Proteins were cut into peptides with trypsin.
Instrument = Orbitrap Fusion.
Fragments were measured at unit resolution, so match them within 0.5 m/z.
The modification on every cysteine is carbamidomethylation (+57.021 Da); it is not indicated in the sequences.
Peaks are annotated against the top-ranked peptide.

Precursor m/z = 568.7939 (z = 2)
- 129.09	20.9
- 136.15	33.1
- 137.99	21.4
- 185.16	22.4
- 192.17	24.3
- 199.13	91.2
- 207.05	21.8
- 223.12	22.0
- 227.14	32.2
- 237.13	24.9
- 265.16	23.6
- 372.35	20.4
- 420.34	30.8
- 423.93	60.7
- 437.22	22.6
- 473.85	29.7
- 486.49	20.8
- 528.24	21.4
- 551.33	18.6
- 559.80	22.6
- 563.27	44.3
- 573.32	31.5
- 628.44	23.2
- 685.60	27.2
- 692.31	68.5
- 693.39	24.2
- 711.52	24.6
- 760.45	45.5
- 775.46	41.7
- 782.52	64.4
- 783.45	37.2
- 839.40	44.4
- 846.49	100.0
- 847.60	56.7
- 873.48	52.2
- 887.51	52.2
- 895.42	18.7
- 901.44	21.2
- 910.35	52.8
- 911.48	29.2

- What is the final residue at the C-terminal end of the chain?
  It is arginine (R).

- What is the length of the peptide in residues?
  Number of residues: 9.

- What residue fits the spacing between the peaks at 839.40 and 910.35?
  The spacing of 70.95 matches alanine (A), whose residue mass is 71.04.

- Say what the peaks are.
  563.27 (y4), 692.31 (y5 +E), 839.40 (y6 +M(+15.99)), 420.34 (y6²⁺), 910.35 (y7 +A), 227.14 (b2 +LL), 199.13 (a2), 559.80 (p-H2O²⁺), 693.39 (y5 iso1), 911.48 (y7 iso1)

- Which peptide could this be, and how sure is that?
  LLAM(+15.99)EQM(+15.99)LR
Reliability: 99%
Competing matches: none

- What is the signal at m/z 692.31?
  The peak at m/z 692.31 comes from y5, that is, the last 5 residues (EQMLR), charge 1+.

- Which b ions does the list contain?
  b2.

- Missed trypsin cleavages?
  No site was missed.